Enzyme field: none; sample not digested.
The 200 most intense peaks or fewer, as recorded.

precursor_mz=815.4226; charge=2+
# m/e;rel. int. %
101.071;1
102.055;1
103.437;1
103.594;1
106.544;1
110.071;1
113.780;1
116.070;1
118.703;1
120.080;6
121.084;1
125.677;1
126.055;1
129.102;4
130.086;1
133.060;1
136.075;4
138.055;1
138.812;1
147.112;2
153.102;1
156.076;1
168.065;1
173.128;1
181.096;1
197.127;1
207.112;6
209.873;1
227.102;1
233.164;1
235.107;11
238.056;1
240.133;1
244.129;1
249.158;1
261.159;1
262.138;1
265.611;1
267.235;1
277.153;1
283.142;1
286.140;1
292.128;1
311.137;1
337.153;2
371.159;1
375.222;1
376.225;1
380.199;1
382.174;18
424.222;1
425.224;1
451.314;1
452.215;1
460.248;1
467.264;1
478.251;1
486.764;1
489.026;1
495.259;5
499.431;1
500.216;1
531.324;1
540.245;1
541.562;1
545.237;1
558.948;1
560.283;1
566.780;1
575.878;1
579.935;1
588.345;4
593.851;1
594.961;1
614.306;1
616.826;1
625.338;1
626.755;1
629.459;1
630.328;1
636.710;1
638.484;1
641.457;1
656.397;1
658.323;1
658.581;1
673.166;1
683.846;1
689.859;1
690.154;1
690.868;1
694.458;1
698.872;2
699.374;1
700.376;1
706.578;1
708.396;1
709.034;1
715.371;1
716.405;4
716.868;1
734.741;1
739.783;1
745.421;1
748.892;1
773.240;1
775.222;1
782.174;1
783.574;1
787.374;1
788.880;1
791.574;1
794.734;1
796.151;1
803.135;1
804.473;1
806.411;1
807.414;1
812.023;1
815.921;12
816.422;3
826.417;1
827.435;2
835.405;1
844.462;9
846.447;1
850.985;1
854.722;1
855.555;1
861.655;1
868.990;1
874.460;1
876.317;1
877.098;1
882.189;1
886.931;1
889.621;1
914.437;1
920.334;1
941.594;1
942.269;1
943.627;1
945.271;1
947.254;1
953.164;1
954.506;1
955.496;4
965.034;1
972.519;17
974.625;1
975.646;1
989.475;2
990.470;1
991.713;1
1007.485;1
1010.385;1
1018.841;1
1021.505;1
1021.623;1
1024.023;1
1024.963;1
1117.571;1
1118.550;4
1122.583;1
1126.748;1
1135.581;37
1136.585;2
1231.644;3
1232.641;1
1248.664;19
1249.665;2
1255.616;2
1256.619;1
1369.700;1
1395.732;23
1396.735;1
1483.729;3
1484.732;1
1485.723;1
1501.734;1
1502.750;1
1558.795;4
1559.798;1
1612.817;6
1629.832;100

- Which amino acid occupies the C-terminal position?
  The residue is lysine (K).

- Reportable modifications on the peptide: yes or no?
  No modifications to list.

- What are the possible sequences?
  AYFLYQQQGRLDK
Assignment confidence: 99%
Not ruled out: -

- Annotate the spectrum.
  147.112: y1; 262.138: y2; 375.222: y3; 531.324: y4; 588.345: y5; 716.405: y6; 844.462: y7; 972.519: y8; 486.764: y8(2+); 1135.581: y9; 1248.664: y10; 1395.732: y11; 1558.795: y12; 235.107: b2; 382.174: b3; 495.259: b4; 658.323: b5; 914.437: b7; 1255.616: b10; 1483.729: b12; 129.102: y1-H2O; 130.086: y1-NH3; 244.129: y2-H2O; 827.435: y7-NH3; 954.506: y8-H2O; 955.496: y8-NH3; 478.251: y8-NH3(2+); 1117.571: y9-H2O; 1118.550: y9-NH3; 1231.644: y10-NH3; 689.859: y11-NH3(2+); 207.112: a2; 467.264: a4; 630.328: a5; 806.411: precursor-H2O(2+); 1629.832: precursor; 233.164: internal-FL-CO; 249.158: internal-LY-CO; 261.159: internal-FL; 277.153: internal-LY; 283.142: internal-YF-CO; 292.128: internal-YQ; 311.137: internal-YF; 424.222: internal-YFL; 101.071: imm. Q; 120.080: imm. F; 136.075: imm. Y; 121.084: imm. F 13C; 376.225: y3 13C; 425.224: internal-YFL 13C; 1136.585: y9 13C; 1232.641: y10-NH3 13C; 1249.665: y10 13C; 1256.619: b10 13C; 1396.735: y11 13C; 1484.732: b12 13C; 1485.723: b12 13C2; 1559.798: y12 13C

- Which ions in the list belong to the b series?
  b2, b3, b4, b5, b7, b10 and b12.

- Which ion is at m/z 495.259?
  The peak at m/z 495.259 is b4: the first 4 residues (AYFL), charge 1+.

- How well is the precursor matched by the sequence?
  Calculated m/z 815.4228 implies an error of -0.3 ppm.

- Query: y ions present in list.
  y1, y2, y3, y4, y5, y6, y7, y8, y9, y10, y11 and y12.